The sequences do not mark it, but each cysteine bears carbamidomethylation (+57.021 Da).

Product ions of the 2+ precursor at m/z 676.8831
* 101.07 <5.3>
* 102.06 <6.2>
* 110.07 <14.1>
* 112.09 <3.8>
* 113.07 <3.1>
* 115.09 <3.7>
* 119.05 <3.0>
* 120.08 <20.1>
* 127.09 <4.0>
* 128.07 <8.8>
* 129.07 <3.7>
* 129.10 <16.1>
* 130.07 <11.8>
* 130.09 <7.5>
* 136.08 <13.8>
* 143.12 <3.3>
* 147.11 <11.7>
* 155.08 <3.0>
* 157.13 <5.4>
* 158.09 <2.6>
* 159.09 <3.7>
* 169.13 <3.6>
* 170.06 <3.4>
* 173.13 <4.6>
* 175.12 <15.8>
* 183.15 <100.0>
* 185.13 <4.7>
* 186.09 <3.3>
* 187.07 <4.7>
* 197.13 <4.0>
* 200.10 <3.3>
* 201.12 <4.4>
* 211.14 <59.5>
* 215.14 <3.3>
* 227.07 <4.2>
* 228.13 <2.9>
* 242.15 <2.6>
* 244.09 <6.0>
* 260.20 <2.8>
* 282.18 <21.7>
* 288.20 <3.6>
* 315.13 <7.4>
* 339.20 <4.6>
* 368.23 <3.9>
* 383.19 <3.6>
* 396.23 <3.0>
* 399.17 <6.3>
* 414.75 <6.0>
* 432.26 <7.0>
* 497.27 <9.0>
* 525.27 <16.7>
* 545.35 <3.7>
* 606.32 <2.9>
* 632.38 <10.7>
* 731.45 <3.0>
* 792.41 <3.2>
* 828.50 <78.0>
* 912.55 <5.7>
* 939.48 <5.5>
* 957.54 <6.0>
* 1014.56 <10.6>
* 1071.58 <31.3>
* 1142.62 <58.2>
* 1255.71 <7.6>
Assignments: 175.12 (y1 +R) | 288.20 (y2 +L) | 432.26 (y4 +GS) | 632.38 (y6 +SL) | 828.50 (y8 +PV) | 414.75 (y8(2+)) | 957.54 (y9 +E) | 1014.56 (y10 +G) | 1071.58 (y11 +G) | 1142.62 (y12 +A) | 1255.71 (y13 +L) | 211.14 (b2 +PL) | 282.18 (b3 +A) | 339.20 (b4 +G) | 396.23 (b5 +G) | 525.27 (b6 +E) | 158.09 (y1-NH3) | 183.15 (a2) | 368.23 (a5) | 497.27 (a6) | 101.07 (int. AG-CO) | 129.07 (int. AG) | 157.13 (int. LA-CO) | 169.13 (int. PV-CO) | 173.13 (int. SL-CO) | 185.13 (int. LA) | 186.09 (int. AGG) | 187.07 (int. GE) | 197.13 (int. PV) | 201.12 (int. SL) | 242.15 (int. LAG) | 244.09 (int. GGE) | 315.13 (int. AGGE) | 383.19 (int. GEPV) | 102.06 (Imm-E) | 112.09 (Imm-R-NH3)
Hits:
1. PLAGGEPVSLGSLR 99%
Formula: C59H101N17O19 | Monoisotopic mass: 1351.7460 Da | Share of listed intensity explained: 75% | Bond coverage: 10 of 13 | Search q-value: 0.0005 | Source protein: Glutathione peroxidase 1 (GPX1, P07203) | Residues: 23-36 | Taxon: Homo sapiens | Neutral mass: 1351.752 Da | Order taken from the database: P7-V8, S9-L10, G11-S12

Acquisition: Biological source: Homo sapiens. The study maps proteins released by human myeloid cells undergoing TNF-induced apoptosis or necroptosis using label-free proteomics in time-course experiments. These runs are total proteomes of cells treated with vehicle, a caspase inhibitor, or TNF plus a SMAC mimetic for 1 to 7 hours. Sample conditions: time: 1 h; method: label-free. The protease used was trypsin. Fragmentation by HCD.